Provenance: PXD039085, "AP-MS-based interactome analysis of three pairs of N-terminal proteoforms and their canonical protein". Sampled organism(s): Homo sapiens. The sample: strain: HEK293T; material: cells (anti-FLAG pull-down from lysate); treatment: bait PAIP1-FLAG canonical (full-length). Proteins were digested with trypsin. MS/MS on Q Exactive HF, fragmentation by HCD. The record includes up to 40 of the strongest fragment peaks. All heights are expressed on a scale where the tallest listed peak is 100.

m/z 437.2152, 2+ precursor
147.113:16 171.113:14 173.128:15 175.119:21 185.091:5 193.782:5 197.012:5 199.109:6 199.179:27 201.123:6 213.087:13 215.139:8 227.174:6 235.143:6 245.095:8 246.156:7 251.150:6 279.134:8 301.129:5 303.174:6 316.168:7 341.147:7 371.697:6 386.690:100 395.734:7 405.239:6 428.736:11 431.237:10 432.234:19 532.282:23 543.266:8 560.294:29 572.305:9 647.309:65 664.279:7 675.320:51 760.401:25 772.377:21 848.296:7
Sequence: TPDQWAR 99%
Molecular formula: C38H56N12O12; Calculated mass: 872.4141 Da; Precursor mass error: +2.0 ppm; From protein: BolA-like protein 2 (BOLA2, Q9H3K6); Location: 76-82; Protein's organism: Homo sapiens
Fragment ions: a2 171.113, y1 175.119, int(PD-CO) 185.091, b2 199.109, int(PD) 213.087, y2 246.156, int(PDQ) 341.147, y6²⁺ 386.690, y3 432.234, y4-NH3 543.266, y4 560.294, y5 675.320, y6 772.377